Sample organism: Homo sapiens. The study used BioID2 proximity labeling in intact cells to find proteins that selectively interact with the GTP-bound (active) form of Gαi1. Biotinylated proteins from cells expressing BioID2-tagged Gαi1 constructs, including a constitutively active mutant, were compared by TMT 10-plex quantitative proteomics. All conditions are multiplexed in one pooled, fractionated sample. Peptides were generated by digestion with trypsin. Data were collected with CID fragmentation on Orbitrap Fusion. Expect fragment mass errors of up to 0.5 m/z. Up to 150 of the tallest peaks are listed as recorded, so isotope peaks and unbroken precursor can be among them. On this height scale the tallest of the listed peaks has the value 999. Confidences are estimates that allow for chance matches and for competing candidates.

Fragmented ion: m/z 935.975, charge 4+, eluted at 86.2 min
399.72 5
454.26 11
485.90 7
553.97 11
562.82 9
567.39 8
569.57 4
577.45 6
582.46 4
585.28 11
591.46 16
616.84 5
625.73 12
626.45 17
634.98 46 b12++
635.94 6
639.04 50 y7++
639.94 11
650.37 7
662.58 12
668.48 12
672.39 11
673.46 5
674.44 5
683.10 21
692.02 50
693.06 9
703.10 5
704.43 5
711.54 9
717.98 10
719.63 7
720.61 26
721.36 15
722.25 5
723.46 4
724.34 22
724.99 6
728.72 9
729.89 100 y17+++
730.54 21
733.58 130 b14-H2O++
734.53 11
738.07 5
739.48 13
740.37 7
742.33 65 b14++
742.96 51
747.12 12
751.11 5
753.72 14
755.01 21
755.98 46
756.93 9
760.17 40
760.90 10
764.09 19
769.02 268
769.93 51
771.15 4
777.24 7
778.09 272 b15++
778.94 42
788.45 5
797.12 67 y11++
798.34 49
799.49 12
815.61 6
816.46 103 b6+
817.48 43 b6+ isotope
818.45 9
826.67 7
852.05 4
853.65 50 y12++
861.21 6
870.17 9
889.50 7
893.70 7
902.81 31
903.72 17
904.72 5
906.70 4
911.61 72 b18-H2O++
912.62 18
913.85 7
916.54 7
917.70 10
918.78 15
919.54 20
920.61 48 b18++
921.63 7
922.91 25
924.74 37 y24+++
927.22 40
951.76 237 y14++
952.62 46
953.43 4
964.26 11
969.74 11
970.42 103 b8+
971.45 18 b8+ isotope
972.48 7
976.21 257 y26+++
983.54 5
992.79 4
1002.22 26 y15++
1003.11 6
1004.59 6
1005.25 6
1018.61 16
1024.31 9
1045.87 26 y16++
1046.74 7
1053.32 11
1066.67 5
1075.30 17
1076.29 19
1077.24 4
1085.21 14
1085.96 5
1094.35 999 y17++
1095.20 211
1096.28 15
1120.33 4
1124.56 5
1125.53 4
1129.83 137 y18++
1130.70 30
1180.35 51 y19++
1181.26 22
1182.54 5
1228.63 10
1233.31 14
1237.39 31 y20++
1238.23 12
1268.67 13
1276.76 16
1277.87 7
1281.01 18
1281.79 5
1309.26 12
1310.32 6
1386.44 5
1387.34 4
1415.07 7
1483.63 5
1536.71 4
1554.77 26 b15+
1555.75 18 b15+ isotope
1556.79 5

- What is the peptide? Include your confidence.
  (+229.16)-SHMSGSPGPGGSNTAPSTPVIGGSDK(+229.16)PGMEEK(+229.16)
ID confidence: 99%

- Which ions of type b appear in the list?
  b6, b8, b12, b14, b15 and b18.

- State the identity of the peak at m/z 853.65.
  The annotation at m/z 853.65 is y12++, which stands for the last 12 residues (IGGSDKPGMEEK), charge 2+.

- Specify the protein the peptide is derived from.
  Extended synaptotagmin-2 (ESYT2, A0FGR8), residues 688 to 719.